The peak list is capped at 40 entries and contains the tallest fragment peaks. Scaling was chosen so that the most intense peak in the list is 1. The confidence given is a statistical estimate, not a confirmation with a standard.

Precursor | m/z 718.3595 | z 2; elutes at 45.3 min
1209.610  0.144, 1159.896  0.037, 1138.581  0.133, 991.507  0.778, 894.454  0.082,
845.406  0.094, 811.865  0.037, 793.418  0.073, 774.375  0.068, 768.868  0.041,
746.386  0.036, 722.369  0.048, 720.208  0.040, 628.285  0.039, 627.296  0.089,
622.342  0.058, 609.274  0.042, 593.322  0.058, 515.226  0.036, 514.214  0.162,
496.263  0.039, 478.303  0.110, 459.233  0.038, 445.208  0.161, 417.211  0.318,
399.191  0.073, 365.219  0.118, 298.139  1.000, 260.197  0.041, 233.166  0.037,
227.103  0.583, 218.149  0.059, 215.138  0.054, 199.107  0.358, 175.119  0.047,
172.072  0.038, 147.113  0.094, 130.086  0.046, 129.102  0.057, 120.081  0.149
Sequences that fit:
1) PEAFPTAEDIFAK (99%)
Monoisotopic mass: 1434.7031 Da | Cleavages seen: 11 of 12 | Residues whose order the peaks leave open: P1-E2
Fragment assignments: imm F at 120.08; y1-H2O at 129.10; y1-NH3 at 130.09; y1 at 147.11; a2 at 199.11; y2 at 218.15; b2 at 227.10; b3 at 298.14; y3 at 365.22; a4 at 417.21; b4 at 445.21; y4 at 478.30; y9²⁺ at 496.26; int. PTAED at 514.21; y5 at 593.32; int. PTAEDI at 627.30; y6 at 722.37; y7 at 793.42; y8 at 894.45; y9 at 991.51; y10 at 1138.58; y11 at 1209.61

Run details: Recorded for this sample: run type: standard. The technique used to fragment the peptides was HCD. Sample: chemically synthesised peptides.